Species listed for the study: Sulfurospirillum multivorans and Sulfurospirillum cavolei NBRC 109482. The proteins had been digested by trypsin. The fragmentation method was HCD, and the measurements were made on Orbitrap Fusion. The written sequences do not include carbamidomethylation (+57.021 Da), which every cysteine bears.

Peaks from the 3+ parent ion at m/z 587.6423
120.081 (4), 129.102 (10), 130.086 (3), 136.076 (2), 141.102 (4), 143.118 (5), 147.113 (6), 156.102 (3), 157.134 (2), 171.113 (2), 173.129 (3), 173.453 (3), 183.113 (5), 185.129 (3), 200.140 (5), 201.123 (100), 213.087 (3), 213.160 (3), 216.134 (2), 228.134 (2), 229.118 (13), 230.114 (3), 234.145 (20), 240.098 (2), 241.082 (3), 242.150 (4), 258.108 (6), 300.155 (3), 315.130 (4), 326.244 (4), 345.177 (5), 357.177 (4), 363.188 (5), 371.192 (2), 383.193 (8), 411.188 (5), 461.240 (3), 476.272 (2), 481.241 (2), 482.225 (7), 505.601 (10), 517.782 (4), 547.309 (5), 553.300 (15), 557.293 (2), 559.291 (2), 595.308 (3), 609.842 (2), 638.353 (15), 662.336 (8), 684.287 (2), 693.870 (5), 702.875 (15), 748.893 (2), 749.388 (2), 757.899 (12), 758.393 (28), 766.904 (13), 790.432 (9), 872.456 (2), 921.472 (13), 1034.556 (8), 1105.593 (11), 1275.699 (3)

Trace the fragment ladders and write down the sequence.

Since the precursor at m/z 587.6423 has charge 3+, its neutral mass is 1759.905 Da.

The y-ion series, read from the C-terminus, with a start of 19.018 (water plus a proton):
y1 147.113: +128.095 = K
y2 234.145: +87.032 = S
y3 363.188: +129.043 = E
y4 476.272: +113.084 = L/I
y5 547.309: +71.037 = A
y6 662.336: +115.027 = D
y7 790.432: +128.096 = K
y8 921.472: +131.040 = M
y9 1034.556: +113.084 = L/I
y10 1105.593: +71.037 = A
y12 1275.699: +170.106 = possibly A + V, or G + L/I (order not shown)
From: last y ion; to: whole peptide (MH+); difference: 485.21 = a gap, left open

Series: b; read from: N-terminus; start: a proton (1.007):
b2 229.118: +228.111 = possibly D + L/I, or E + V, or M + P (order not shown)
b3 357.177: +128.059 = Q

b 357.177 plus y 1275.699 differs from the neutral mass plus two protons by 129.04 = E

These singly charged ions give only part of the sequence: [228.111]QE[170.106]ALMKDALESK. I and L are not distinguished.

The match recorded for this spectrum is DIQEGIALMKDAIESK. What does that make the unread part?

The gap of 228.111 is DI, calculated 228.111.
The gap of 170.106 is GI, calculated 170.106.
Peptide mass: 1759.903 Da (calculated).

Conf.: confident
Ions assigned: 129.102: y_1-H2O; 130.086: y_1-NH3; 143.118: int. GI-CO; 147.113: y_1; 157.134: int. IA-CO; 171.113: int. GI; 185.129: int. IA; 201.123: a_2; 216.134: y_2-H2O; 229.118: b_2; 230.114: int. QE-CO; 234.145: y_2; 240.098: int. QE-H2O; 242.150: int. IQ; 258.108: int. QE; 300.155: int. EGI; 315.130: int. QEG; 345.177: y_3-H2O; 357.177: b_3; 363.188: y_3; 371.192: int. IQE; 461.240: y_8²⁺; 476.272: y_4; 517.782: y_9²⁺; 547.309: y_5; 553.300: y_10²⁺; 609.842: y_11²⁺; 638.353: y_12²⁺; 662.336: y_6; 693.870: y_13-H2O²⁺; 702.875: y_13²⁺; 757.899: y_14-H2O²⁺; 758.393: y_14-NH3²⁺; 766.904: y_14²⁺; 790.432: y_7; 921.472: y_8; 1034.556: y_9; 1105.593: y_10; 1275.699: y_12